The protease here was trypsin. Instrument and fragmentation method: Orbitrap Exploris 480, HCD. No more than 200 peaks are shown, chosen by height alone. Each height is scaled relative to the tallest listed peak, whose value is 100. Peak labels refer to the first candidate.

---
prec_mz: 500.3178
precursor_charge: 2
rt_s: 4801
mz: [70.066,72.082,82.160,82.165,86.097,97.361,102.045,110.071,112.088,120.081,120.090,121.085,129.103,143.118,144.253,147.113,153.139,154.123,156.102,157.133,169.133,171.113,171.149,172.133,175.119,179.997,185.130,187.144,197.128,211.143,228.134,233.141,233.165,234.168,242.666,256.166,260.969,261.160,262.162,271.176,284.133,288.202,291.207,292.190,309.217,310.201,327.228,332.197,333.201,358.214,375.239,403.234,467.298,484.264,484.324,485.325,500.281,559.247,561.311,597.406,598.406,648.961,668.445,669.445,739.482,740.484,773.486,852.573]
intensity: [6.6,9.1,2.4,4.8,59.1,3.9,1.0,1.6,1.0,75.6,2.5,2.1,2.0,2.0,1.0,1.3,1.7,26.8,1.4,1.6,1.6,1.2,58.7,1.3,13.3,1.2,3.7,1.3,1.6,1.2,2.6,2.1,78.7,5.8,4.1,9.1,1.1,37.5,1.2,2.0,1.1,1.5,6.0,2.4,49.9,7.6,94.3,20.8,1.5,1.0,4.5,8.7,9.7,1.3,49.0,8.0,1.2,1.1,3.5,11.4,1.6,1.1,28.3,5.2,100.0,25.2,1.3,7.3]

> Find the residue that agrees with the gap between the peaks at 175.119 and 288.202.
The gap comes to 113.083. The residue that fits is leucine or isoleucine (L/I), residue mass 113.084.

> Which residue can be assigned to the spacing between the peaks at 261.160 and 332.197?
The gap amounts to 71.037; the matching residue is alanine (A) at residue mass 71.037.

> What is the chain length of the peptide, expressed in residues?
9 amino acid residues.

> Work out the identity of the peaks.
70.07 is imm. P | 72.08 is imm. V | 86.10 is imm. L/I | 112.09 is imm. R-NH3 | 120.08 is imm. F | 121.09 is imm. F isotope | 157.13 is internal-LA-CO | 169.13 is internal-PV-CO | 175.12 is y1 | 185.13 is internal-LA | 197.13 is internal-PV | 211.14 is internal-IP | 233.17 is a2 | 234.17 is a2 isotope | 242.67 is y4^2+ | 256.17 is internal-LAA | 261.16 is b2 | 262.16 is b2 isotope | 271.18 is y2-NH3 | 288.20 is y2 | 332.20 is b3 | 333.20 is b3 isotope | 375.24 is a4 | 403.23 is b4 | 467.30 is y4-NH3 | 484.32 is y4 | 485.33 is y4 isotope | 597.41 is y5 | 598.41 is y5 isotope | 668.45 is y6 | 669.45 is y6 isotope | 739.48 is y7 | 740.48 is y7 isotope | 852.57 is y8

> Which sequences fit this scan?
FLAAIPVLR [0.90]

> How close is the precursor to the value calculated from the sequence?
m/z (calc) = 500.3211; error = -6.6 ppm.

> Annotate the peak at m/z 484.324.
At m/z 484.324 the ion is y4, which denotes the last 4 residues (PVLR), charge 1+.

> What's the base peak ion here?
m/z 739.482 corresponds to y7, i.e. the last 7 residues (AAIPVLR), charge 1+.